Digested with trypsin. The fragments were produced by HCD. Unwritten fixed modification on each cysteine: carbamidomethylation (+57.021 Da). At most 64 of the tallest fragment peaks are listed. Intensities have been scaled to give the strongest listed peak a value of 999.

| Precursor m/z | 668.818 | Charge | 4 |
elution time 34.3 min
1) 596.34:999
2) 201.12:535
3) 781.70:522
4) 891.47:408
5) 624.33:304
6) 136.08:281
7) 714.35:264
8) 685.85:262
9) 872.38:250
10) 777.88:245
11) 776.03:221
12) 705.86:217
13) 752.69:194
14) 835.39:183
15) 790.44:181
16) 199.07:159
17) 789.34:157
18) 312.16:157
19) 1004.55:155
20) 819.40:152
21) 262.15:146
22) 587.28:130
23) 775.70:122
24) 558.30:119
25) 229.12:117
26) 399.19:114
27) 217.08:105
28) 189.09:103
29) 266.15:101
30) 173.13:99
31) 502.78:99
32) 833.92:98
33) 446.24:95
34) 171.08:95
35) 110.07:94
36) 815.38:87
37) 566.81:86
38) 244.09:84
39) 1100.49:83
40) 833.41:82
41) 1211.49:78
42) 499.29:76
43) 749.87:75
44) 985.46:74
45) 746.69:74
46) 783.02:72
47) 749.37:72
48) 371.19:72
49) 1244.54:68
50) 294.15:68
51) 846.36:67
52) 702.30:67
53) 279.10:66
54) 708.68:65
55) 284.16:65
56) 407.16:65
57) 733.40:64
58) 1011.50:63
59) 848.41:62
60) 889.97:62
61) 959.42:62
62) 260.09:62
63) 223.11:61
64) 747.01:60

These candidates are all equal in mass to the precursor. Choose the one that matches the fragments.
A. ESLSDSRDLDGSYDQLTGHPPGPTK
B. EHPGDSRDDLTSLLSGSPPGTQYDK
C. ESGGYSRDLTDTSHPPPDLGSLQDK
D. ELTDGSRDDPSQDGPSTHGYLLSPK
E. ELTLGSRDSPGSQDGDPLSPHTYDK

A fits best. Counting the matched b and y ions gives 19 for A, 1 for B, 3 for C, 1 for D and 1 for E.

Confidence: 99%
Fragment ions: 110.07 Imm-H; 136.08 Imm-Y; 173.13 int(SL-CO); 189.09 a2; 199.07 b2-H2O; 201.12 int(SL); 217.08 b2; 229.12 int(DL); 244.09 int(DQ); 260.09 int(DGS); 279.10 int(YD); 312.16 b3-H2O; 399.19 b4-H2O; 407.16 int(YDQ); 446.24 y9^2+; 499.29 y5; 502.78 y10^2+; 558.30 y11-NH3^2+; 566.81 y11^2+; 596.34 y6; 624.33 y12^2+; 705.86 y13^2+; 714.35 y20^3+; 733.40 y7; 749.37 y14^2+; 749.87 y14^2+ iso1; 752.69 y21^3+; 777.88 y15^2+; 781.70 y22^3+; 819.40 y23^3+; 835.39 y16^2+; 848.41 y24^3+; 872.38 b8-H2O; 891.47 y9; 985.46 b9-H2O; 1004.55 y10; 1100.49 b10-H2O; 1244.54 b12-H2O